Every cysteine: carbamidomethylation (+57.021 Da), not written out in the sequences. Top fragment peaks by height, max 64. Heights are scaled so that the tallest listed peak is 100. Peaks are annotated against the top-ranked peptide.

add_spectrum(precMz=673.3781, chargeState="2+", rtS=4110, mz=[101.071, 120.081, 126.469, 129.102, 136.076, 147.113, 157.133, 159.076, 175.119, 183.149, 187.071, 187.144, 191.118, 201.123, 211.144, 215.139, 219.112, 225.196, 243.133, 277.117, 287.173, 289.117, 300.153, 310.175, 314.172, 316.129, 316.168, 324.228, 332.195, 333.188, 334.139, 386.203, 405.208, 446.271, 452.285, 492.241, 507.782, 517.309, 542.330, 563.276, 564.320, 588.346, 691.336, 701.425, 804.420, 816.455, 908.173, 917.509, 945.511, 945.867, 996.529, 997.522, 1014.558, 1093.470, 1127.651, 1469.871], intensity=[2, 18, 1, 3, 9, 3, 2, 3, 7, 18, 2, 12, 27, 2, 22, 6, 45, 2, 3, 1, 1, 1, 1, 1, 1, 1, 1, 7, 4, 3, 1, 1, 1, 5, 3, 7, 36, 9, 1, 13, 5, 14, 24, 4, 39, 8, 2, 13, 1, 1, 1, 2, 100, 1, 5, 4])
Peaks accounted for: 175.119: y1, 405.208: y3, 492.241: y4, 563.276: y5, 691.336: y6, 804.420: y7, 917.509: y8, 1014.558: y9, 507.782: y9²⁺, 1127.651: y10, 564.320: y10²⁺, 219.112: b2, 332.195: b3, 542.330: b5, 997.522: y9-NH3, 191.118: a2, 159.076: internal AS, 183.149: internal LP-CO, 211.144: internal LP, 324.228: internal LPL, 452.285: internal PLLQ, 101.071: imm(Q), 120.081: imm(F)
Interpretation: AFLPLLQASTER
Est. probability: 0.99
PTMs: none
Error: +1.1 ppm
Intensity explained: 79%
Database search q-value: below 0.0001
Source protein: Uncharacterized protein (SMACR_06851, A0A8S8ZPC3)
Taxon: Sordaria macrospora
Order not shown by the fragments: A1-F2, T10-E11

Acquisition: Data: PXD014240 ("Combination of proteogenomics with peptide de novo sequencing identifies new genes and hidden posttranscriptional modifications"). Sample species: Sordaria macrospora. The protease used was trypsin.